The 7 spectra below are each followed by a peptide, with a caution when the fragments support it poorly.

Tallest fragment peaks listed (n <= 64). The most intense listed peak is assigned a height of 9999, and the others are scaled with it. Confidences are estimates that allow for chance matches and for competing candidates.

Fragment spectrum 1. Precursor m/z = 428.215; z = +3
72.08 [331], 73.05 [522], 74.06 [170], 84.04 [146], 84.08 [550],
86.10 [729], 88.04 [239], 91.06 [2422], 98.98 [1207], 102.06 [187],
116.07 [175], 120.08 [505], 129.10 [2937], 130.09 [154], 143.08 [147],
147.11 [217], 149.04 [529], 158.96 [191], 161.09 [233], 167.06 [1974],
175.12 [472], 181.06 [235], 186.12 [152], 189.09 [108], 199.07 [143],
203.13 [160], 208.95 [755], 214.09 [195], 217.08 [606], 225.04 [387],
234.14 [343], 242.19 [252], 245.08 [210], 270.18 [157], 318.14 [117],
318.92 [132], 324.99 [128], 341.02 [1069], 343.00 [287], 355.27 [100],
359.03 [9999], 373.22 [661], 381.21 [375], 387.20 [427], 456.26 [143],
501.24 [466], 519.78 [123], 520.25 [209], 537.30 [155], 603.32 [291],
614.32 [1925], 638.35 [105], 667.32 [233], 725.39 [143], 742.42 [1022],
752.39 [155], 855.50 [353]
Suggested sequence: DETGKNTGVFSK
Reliability: strong
Alternative assignments: n/a
Cleavages seen: 7 of 11; Protein: Putative Surface associated S-layer protein (NCAV_0187, A0A2K5AP30); Organism: Candidatus Nitrosocaldus; Observed mass: 1281.623 Da
Fragment ions:
| m/z | ion |
|---|---|
| 129.10 | y1-H2O |
| 217.08 | a2 |
| 84.08 | imm. K-NH3 |
| 120.08 | imm. F |
| 381.21 | y3 |
| 234.14 | y2 |
| 72.08 | imm. V |
| 88.04 | a1 |
| 147.11 | y1 |
| 245.08 | b2 |
| 102.06 | imm. E |
| 74.06 | y1++ |
| 537.30 | y5 |
| 752.39 | y7 |
| 130.09 | y1-NH3 |
| 84.04 | imm. E-H2O |
| 519.78 | y10++ |
| 638.35 | y6 |

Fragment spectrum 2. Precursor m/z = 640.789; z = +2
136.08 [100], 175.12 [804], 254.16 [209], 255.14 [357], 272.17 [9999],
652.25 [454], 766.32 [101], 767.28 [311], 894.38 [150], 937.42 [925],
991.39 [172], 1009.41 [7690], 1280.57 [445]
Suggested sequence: IEDSALNEDPR and a sodium ion in place of a proton (+21.982 Da), position not fixed by the fragments
Reliability: weak
Alternative assignments: n/a
Observed mass: 1279.563 Da
Fragment ions:
| m/z | ion |
|---|---|
| 272.17 | y2 |
| 1009.41 | b9 |
| 175.12 | y1 |
| 1280.57 | prec |
| 255.14 | y2-NH3 |
| 254.16 | y2-H2O |
| 991.39 | b9-H2O |
| 894.38 | b8 |

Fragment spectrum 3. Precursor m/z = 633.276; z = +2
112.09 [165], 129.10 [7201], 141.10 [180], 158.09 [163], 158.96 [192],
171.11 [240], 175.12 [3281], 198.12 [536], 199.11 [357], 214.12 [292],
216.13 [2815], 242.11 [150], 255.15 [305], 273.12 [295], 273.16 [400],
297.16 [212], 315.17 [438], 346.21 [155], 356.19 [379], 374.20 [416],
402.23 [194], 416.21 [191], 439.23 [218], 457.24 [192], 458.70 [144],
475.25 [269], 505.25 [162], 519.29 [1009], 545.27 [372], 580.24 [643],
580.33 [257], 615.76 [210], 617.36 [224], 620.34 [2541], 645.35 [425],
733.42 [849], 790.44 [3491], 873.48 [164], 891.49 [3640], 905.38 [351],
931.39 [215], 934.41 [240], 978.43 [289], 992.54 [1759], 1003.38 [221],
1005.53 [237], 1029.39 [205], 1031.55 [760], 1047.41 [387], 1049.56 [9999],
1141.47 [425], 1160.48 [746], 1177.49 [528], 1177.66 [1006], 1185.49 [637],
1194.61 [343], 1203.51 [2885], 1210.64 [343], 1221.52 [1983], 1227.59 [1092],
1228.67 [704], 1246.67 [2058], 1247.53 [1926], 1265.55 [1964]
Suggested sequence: unknown
Observed mass: 1264.537 Da

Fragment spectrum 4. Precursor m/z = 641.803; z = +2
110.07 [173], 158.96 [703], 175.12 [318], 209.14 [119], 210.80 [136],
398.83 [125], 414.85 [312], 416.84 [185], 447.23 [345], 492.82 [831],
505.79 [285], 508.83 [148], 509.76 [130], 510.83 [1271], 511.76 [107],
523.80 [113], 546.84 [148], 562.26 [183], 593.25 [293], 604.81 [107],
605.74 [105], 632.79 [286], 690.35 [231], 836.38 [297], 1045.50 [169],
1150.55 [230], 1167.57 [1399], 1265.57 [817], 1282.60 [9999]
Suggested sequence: DVQLDKDSNAR + a sodium ion in place of a proton (+21.982 Da) (site open)
Reliability: strong
Alternative assignments: n/a
Protein: Exosortase/archaeosortase family protein (NCAV_0569, A0A2K5AQ47); Organism: Candidatus Nitrosocaldus; Observed mass: 1281.591 Da
Fragment ions:
| m/z | ion |
|---|---|
| 1282.60 | prec |
| 1167.57 | y10 |
| 447.23 | y4 |
| 175.12 | y1 |
| 836.38 | b7 |
| 593.25 | b5 |
| 632.79 | prec-H2O++ |
| 690.35 | y6 |
| 1150.55 | y10-NH3 |
| 562.26 | y5 |

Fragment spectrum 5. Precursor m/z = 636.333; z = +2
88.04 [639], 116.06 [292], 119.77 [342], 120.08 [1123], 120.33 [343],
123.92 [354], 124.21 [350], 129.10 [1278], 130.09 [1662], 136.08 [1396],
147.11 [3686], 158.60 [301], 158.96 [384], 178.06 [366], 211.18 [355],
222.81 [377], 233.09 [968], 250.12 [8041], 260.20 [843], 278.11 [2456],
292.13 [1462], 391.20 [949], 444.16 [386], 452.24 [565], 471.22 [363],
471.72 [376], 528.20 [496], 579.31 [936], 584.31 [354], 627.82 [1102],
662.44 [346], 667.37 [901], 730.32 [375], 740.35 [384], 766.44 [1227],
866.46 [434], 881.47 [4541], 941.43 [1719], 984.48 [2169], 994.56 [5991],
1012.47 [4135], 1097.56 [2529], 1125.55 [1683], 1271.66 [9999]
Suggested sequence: NYLDVLSNAIK + a sodium ion in place of a proton (+21.982 Da) (site open)
Reliability: strong
Alternative assignments: n/a
Protein: Putative subtilase family protein (NCAV_0189, A0A2K5AP55); Organism: Candidatus Nitrosocaldus; Observed mass: 1270.651 Da
Fragment ions:
| m/z | ion |
|---|---|
| 1271.66 | prec |
| 250.12 | a2 |
| 994.56 | y9 |
| 881.47 | y8 |
| 1012.47 | b9 |
| 147.11 | y1 |
| 1097.56 | a10 |
| 278.11 | b2 |
| 984.48 | a9 |
| 941.43 | b8 |
| 1125.55 | b10 |
| 130.09 | y1-NH3 |
| 136.08 | imm. Y |
| 129.10 | y1-H2O |
| 627.82 | prec-NH3++ |
| 391.20 | b3 |
| 579.31 | y10++ |
| 260.20 | y2 |
| 528.20 | b4 |
| 740.35 | b6 |

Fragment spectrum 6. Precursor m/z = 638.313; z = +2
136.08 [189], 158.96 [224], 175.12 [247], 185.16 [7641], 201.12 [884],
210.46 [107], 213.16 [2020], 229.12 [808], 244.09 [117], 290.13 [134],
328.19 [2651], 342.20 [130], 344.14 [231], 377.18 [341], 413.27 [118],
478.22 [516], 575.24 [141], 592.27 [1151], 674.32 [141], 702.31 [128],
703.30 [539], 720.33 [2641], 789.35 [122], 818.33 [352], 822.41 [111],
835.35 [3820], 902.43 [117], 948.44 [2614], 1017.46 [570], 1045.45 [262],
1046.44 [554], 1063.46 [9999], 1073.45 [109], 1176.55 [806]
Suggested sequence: VIDLDQNTSS(fo)R
Reliability: weak
Alternative assignments: VIDLDQNTS(fo)SR, weak
Protein: Putative Surface associated S-layer protein (NCAV_0187, A0A2K5AP30); Organism: Candidatus Nitrosocaldus; Observed mass: 1274.611 Da
Fragment ions for the leading candidate:
| m/z | ion |
|---|---|
| 1063.46 | y9 |
| 185.16 | a2 |
| 835.35 | y7 |
| 328.19 | b3 |
| 720.33 | y6 |
| 948.44 | y8 |
| 213.16 | b2 |
| 592.27 | y5 |
| 201.12 | internal ID-CO |
| 229.12 | internal ID |
| 1176.55 | y10 |
| 1046.44 | y9-NH3 |
| 703.30 | y6-NH3 |
| 478.22 | y4 |
| 818.33 | y7-NH3 |
| 377.18 | y3 |
| 1045.45 | y9-H2O |
| 175.12 | y1 |
| 344.14 | internal DLD |
| 575.24 | y5-NH3 |
| 342.20 | internal IDL |
| 702.31 | y6-H2O |
| 244.09 | internal DQ |

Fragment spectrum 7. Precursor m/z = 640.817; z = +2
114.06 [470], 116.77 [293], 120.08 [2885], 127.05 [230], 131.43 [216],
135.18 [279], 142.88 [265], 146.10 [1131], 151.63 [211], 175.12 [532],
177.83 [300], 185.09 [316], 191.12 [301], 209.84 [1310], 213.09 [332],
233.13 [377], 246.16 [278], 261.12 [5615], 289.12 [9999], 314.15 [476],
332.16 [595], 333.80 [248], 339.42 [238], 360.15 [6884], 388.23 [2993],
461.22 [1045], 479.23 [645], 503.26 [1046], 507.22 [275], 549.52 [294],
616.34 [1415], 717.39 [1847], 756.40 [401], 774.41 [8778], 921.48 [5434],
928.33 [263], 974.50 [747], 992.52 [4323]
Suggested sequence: (+26)-FDAFGTLDAAAR
Reliability: strong
Alternative assignments: n/a
Cleavages seen: 9 of 11; Protein: Putative Surface associated S-layer protein (NCAV_0187, A0A2K5AP30); Organism: Candidatus Nitrosocaldus; Observed mass: 1279.619 Da
Fragment ions:
| m/z | ion |
|---|---|
| 289.12 | b2 |
| 774.41 | y8 |
| 360.15 | b3 |
| 261.12 | a2 |
| 921.48 | y9 |
| 992.52 | y10 |
| 388.23 | y4 |
| 120.08 | imm. F |
| 717.39 | y7 |
| 616.34 | y6 |
| 146.10 | a1 |
| 503.26 | y5 |
| 974.50 | y10-H2O |
| 479.23 | a4 |
| 332.16 | a3 |
| 175.12 | y1 |
| 756.40 | y8-H2O |
| 246.16 | y2 |
| 507.22 | b4 |

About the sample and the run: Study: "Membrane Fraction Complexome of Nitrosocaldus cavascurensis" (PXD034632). Organism(s): Candidatus Nitrosocaldus cavascurensis. The study investigates the subunit composition of the archaeal ammonia monooxygenase (AMO) complex using blue-native PAGE complexome profiling of membrane protein complexes. This dataset covers the thermophilic ammonia-oxidizing archaeon Nitrosocaldus cavascurensis, grown as a bioreactor batch culture; selected gel bands from one membrane preparation were analysed by mass spectrometry. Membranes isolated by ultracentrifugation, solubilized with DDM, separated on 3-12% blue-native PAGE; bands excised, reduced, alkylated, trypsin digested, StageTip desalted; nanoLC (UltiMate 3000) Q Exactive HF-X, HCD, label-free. Recorded for this sample: material: cell membrane fraction; medium: freshwater medium with 1 mM ammonium chloride and 1 mM pyruvate; setting: bioreactor batch culture at 68 °C, pH 7.0; extract: n-dodecyl-beta-D-maltoside solubilized membrane proteins, blue-native PAGE gel bands. The protease here was trypsin. Note that fragments of known charge are reported as if singly charged.